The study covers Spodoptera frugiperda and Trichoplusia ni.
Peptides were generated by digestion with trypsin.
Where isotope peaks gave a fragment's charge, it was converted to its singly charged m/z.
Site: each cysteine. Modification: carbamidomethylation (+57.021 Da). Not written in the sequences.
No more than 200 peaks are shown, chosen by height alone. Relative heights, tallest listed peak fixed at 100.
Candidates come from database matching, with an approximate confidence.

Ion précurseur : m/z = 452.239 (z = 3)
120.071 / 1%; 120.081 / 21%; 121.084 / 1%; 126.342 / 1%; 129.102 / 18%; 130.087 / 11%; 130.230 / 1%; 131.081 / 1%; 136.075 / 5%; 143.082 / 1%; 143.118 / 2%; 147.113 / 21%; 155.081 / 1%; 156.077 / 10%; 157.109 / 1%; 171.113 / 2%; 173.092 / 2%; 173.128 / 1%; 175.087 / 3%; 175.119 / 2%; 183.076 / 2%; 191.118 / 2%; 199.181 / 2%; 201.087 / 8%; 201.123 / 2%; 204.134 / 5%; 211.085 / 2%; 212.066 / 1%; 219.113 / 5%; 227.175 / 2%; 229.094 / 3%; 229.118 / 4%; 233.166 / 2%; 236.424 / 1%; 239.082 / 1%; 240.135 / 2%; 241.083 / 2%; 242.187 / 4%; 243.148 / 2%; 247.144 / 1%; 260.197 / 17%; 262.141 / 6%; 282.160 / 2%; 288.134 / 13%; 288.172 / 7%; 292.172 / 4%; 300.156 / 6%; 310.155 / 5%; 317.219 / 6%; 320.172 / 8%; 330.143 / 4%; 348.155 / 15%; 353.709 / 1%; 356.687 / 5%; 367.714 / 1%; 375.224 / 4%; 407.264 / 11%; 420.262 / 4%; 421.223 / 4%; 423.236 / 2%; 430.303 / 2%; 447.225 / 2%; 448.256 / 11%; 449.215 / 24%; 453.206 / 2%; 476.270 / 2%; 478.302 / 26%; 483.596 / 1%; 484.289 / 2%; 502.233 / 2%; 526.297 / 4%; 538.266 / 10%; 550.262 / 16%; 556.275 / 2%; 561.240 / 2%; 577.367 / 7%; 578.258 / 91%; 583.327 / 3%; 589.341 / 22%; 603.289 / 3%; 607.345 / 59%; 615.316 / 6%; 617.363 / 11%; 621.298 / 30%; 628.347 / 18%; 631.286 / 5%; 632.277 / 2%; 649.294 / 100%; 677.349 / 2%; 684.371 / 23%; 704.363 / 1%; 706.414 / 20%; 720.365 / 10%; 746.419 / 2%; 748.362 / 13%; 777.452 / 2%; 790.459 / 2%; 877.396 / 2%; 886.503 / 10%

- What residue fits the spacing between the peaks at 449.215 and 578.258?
  Gap: 129.043 | Match: glutamate (E) | Residue mass: 129.043

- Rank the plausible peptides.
  RYEEAVEAFLK (prob. 99%)

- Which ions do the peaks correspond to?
    147.113 y1
  260.197 y2
  407.264 y3
  204.134 y3++
  478.302 y4
  607.345 y5
  706.414 y6
  353.709 y6++
  777.452 y7
  320.172 b2
  449.215 b3
  578.258 b4
  649.294 b5
  748.362 b6
  877.396 b7
  129.102 y1-H2O
  130.087 y1-NH3
  242.187 y2-H2O
  589.341 y5-H2O
  631.286 b5-H2O
  421.223 a3
  550.262 a4
  621.298 a5
  720.365 a6
  143.118 internal AV-CO
  171.113 internal AV
  173.092 internal EA-CO
  183.076 internal EA-H2O
  191.118 internal AF-CO
  201.087 internal EA
  201.123 internal VE-CO
  219.113 internal AF
  229.118 internal VE
  300.156 internal EAV
  330.143 internal EAF-H2O
  348.155 internal EAF
  447.225 internal VEAF
  120.081 imm(F)
  136.075 imm(Y)
  121.084 imm(F) isotope

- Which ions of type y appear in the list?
  y1, y2, y3, y4, y5, y6 and y7.

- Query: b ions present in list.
  b2, b3, b4, b5, b6 and b7.